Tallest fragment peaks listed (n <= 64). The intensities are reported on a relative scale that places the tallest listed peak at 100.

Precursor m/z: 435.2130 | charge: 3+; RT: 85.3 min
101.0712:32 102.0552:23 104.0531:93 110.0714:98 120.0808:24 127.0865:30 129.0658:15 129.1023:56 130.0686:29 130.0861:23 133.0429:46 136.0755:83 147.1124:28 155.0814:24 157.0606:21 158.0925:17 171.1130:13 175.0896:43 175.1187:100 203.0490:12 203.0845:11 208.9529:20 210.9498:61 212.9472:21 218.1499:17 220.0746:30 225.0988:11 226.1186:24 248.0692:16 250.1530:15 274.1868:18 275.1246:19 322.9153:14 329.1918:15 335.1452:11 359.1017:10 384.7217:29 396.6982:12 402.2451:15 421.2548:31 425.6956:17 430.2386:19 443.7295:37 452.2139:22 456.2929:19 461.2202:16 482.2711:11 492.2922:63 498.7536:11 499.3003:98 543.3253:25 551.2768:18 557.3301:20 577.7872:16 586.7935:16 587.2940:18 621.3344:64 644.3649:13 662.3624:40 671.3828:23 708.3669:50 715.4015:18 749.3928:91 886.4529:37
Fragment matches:
101.0712 → immonium Q
104.0531 → immonium M
110.0714 → immonium H
136.0755 → immonium Y
158.0925 → y1-NH3
175.0896 → a2
175.1187 → y1
203.0845 → b2
225.0988 → internal HS
250.1530 → y4^2+
402.2451 → y3
443.7295 → y7^2+
482.2711 → y4-NH3
498.7536 → y8-H2O^2+
499.3003 → y4
551.2768 → y9^2+
577.7872 → y10-H2O^2+
586.7935 → y10^2+
587.2940 → y10^2+ isotope
662.3624 → y5
749.3928 → y6
886.4529 → y7
Sequence: MASQHSYPLNR
Conf.: 99%
Also possible: nothing close
Precursor mass error: +2.5 ppm; Cleavages seen: 8 of 10; From protein: Protein chibby homolog 2 (CBY2, Q8NA61); Taxon: Homo sapiens; Stretches of unproven order: S3-Q4, L9-N10

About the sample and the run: The biological source of the sample is Homo sapiens. The sample: material: ejaculated spermatozoa. Proteolytic enzyme: trypsin. The fragmentation method was HCD.